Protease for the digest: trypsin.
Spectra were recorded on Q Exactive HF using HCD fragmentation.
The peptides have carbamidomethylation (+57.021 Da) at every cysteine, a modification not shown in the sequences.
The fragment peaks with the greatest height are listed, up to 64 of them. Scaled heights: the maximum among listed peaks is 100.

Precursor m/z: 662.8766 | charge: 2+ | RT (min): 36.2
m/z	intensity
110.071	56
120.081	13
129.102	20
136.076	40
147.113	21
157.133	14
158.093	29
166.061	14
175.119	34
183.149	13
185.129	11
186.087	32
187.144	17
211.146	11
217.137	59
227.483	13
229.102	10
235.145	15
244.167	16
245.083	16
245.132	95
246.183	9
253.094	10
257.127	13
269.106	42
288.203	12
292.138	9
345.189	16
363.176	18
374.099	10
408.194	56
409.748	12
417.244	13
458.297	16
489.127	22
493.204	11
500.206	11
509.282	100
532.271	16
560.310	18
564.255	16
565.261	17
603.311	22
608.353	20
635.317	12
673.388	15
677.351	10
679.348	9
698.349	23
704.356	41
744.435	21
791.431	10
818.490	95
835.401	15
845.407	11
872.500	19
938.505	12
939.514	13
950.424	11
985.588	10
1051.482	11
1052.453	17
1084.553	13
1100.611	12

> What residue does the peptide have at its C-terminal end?
K = lysine.

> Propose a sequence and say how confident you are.
MLYVPIVPGHAK (almost certain, 99%)

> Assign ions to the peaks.
y1 = 147.113, y5 = 509.282, y6 = 608.353, y8 = 818.490, y8++ = 409.748, b2 = 245.132, b3 = 408.194, y1-H2O = 129.102, a2 = 217.137, internal-PGH = 292.138, internal-PGHA = 363.176, imm(H) = 110.071, imm(Y) = 136.076

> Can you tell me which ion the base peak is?
At m/z 509.282 the ion is y5, which denotes the last 5 residues (PGHAK), charge 1+.

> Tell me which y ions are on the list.
y1, y5, y6 and y8.